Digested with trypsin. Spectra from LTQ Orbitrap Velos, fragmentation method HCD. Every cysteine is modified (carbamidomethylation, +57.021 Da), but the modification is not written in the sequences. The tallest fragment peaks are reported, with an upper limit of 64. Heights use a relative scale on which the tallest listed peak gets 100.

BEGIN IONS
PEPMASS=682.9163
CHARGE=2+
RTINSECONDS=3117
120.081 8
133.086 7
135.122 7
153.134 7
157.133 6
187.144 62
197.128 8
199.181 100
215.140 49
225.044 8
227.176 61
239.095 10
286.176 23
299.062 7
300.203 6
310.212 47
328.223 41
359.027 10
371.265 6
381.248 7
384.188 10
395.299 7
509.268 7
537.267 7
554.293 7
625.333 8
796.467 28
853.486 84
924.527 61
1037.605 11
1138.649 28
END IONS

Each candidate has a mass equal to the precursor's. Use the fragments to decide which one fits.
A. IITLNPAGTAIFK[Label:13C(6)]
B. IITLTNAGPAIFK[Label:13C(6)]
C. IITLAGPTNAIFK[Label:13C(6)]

The peptide is IITLAGPTNAIFK[Label:13C(6)] (C).

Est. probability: 0.99
Identified fragments: imm. F 120.08, y1-H2O 135.12, y1 153.13, IT-CO internal 187.14, IT-H2O internal 197.13, a2 199.18, IT internal 215.14, b2 227.18, TLA internal 286.18, y2 300.20, b3-H2O 310.21, b3 328.22, PTNA internal 384.19, y7 796.47, y8 853.49, y9 924.53, y10 1037.61, y11 1138.65